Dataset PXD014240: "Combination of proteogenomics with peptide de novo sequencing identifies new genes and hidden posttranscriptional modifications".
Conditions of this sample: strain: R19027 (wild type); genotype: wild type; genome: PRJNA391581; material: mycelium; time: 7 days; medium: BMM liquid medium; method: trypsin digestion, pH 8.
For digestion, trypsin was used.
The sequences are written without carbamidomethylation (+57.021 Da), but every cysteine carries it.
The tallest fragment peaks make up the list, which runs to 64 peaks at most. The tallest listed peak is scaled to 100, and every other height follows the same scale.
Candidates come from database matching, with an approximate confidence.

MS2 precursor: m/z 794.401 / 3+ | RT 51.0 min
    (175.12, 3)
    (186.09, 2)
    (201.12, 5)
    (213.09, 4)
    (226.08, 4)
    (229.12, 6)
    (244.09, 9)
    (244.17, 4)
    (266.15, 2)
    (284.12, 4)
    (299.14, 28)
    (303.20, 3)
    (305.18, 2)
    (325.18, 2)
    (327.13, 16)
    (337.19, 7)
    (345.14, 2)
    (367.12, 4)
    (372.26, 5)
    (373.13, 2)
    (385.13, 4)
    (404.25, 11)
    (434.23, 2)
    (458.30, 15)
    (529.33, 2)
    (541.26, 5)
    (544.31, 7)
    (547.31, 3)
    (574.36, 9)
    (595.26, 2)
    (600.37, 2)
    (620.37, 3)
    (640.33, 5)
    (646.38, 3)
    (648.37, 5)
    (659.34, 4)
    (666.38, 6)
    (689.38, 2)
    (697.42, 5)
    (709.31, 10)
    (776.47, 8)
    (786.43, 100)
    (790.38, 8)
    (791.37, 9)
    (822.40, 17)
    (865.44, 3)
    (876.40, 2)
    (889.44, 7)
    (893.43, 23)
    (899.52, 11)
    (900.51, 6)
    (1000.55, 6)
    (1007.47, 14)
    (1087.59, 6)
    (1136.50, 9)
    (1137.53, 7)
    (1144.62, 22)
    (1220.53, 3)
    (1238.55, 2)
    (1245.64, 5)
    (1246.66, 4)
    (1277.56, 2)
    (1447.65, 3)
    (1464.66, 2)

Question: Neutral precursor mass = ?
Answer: (m/z − 1.00728) × 3 = 2380.181 Da.

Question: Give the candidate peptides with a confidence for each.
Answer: CSHPLNLANETGSTLPDAVTGVK
Match probability: 99%

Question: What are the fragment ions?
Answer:
* 186.09 = int AN
* 201.12 = int VT
* 213.09 = int PD
* 226.08 = int NE-H2O
* 244.09 = int NE
* 284.12 = int PDA
* 303.20 = y3
* 325.18 = int PLN
* 327.13 = int NET-H2O
* 345.14 = int NET
* 367.12 = b3-H2O
* 385.13 = b3
* 404.25 = y4
* 541.26 = int PDAVTG
* 544.31 = y11²⁺
* 574.36 = y6
* 595.26 = b5
* 689.38 = y7
* 709.31 = b6
* 786.43 = y8
* 822.40 = b7
* 876.40 = b8-NH3
* 893.43 = b8
* 899.52 = y9
* 1000.55 = y10
* 1007.47 = b9
* 1087.59 = y11
* 1136.50 = b10
* 1144.62 = y12
* 1220.53 = b11-NH3
* 1277.56 = b12-NH3
* 1464.66 = b14-H2O